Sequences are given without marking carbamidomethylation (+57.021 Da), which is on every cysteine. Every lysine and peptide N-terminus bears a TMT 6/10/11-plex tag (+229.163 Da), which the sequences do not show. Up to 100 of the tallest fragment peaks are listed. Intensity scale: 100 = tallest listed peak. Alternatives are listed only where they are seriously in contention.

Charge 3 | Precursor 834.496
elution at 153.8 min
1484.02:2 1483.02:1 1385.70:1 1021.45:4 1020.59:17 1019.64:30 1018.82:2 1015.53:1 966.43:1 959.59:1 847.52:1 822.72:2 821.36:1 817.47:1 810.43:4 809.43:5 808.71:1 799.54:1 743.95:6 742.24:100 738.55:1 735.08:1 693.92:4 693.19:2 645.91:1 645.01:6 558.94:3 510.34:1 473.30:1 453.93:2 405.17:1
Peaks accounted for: y12^2+ = 645.01, y14^2+ +PP = 742.24, b8 = 1019.64, b9^2+ +P = 558.94, b13-H2O^2+ = 743.95, b8 M+1 = 1020.59
Peptide: SQPPVAPLPPPPPLLPLGDTLR
Confidence: possible, 60%

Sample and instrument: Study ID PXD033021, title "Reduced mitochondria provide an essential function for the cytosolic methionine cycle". The sample was sourced from Paratrimastix pyriformis. Sample conditions: material: cells; tmt channels: differential centrifugation subcellular fractions (LOPIT). Protease: trypsin. Acquired on Orbitrap Fusion with CID. Fragments were measured at unit resolution, so match them within 0.5 m/z.